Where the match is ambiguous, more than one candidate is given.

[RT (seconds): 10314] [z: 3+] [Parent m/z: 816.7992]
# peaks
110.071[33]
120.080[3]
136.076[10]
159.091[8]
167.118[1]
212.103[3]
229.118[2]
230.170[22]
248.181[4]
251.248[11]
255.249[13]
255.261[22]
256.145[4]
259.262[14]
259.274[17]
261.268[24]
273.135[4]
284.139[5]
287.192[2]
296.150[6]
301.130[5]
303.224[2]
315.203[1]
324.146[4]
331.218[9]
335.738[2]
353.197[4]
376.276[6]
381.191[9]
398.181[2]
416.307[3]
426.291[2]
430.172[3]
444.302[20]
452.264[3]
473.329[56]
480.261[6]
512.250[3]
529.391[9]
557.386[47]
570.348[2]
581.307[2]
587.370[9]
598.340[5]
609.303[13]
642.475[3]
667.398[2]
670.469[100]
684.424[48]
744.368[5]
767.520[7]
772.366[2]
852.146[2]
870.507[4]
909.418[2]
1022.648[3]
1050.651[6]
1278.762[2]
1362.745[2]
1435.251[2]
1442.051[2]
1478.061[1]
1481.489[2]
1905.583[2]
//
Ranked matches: {"[TMT6plex]-TLILPPWVEYHWPNPK[TMT6plex]": "near certain"}
Molecular formula: C115[13C]8H180N24[15N]2O26 | Intensity explained: 76% | Backbone bonds with an ion: 12 of 15 | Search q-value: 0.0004 | From protein: GDP-fucose protein O-fucosyltransferase 1 (MGAL_10B075003, A0A8B6D0Y4) | Protein's organism: Mytilus galloprovincialis | Observed mass: 2447.376 Da
Assigned peaks: {"376.276": "y1 +K[TMT6plex]", "473.329": "y2 +P", "587.370": "y3 +N", "684.424": "y4 +P", "870.507": "y5 +W", "331.218": "b1 +[TMT6plex]-T", "444.302": "b2 +L", "557.386": "b3 +I", "670.469": "b4 +L", "767.520": "b5 +P", "1050.651": "b7 +PW", "1278.762": "b9 +VE", "570.348": "y3-17", "667.398": "y4-17", "426.291": "b2-18", "303.224": "a1", "416.307": "a2", "529.391": "a3", "642.475": "a4", "212.103": "int(PN)", "229.118": "int(VE)", "256.145": "int(PW-28)", "273.135": "int(YH-28)", "284.139": "int(PW)", "296.150": "int(HW-28)", "301.130": "int(YH)", "324.146": "int(HW)", "381.191": "int(PPW)", "398.181": "int(WPN)", "430.172": "int(EYH)", "480.261": "int(PPWV)", "512.250": "int(PWVE)", "609.303": "int(PPWVE)", "772.366": "int(PPWVEY)", "110.071": "H immonium", "136.076": "Y immonium", "159.091": "W immonium", "230.170": "whole tag"}

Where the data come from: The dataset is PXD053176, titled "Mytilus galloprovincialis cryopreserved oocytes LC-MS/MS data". Sample origin: Mytilus galloprovincialis. The protease used was trypsin. The instrument in this experiment was LTQ Orbitrap Elite.